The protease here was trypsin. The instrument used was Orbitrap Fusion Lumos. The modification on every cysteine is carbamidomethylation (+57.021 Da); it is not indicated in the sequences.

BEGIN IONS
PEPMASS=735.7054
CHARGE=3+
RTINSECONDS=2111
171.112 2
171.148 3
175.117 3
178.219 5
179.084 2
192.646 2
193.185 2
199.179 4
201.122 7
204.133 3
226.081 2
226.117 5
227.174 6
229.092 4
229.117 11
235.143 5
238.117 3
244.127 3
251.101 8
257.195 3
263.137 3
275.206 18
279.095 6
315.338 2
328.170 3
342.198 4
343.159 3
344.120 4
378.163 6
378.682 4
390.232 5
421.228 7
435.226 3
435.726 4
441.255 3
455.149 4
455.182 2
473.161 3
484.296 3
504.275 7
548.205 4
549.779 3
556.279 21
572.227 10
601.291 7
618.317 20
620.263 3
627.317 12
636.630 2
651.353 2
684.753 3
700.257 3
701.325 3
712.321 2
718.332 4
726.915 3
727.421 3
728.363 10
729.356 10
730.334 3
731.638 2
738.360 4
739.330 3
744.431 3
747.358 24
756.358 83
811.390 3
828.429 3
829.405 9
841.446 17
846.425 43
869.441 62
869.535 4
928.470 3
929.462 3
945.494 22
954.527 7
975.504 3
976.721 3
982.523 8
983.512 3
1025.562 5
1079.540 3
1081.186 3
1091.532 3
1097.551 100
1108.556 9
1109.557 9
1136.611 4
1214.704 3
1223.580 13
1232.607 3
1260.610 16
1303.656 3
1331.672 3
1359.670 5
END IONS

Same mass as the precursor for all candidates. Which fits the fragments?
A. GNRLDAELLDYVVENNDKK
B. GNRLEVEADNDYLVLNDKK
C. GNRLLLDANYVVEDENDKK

(A)
The matched b and y ions number 21 for A, 7 for B and 5 for C.

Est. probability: 99%
Ions assigned: 199.18 LL-28 internal, 201.12 LD-28 internal, 227.17 LL internal, 229.09 NN internal, 229.12 LD internal, 235.14 YV-28 internal, 244.13 y4-17^2, 251.10 DY-28 internal, 257.20 y2-18, 263.14 YV internal, 275.21 y2, 279.10 DY internal, 328.17 b3, 342.20 LLD internal, 343.16 VEN internal, 344.12 NND internal, 378.16 DYV internal, 378.68 b7^2, 390.23 y3, 435.23 b8^2, 441.26 b4, 473.16 ENND internal, 504.28 y4, 556.28 b5, 601.29 y5-17, 618.32 y5, 627.32 b6, 728.36 a7, 730.33 y6-17, 739.33 b7-17, 747.36 y6, 756.36 b7, 829.41 y7-17, 841.45 a8, 846.43 y7, 869.44 b8, 928.47 y8-17, 945.49 y8, 954.53 a9, 982.52 b9, 1079.54 b10-18, 1091.53 y9-17, 1097.55 b10, 1108.56 y9, 1109.56 y9 iso1, 1223.58 y10, 1260.61 b11, 1359.67 b12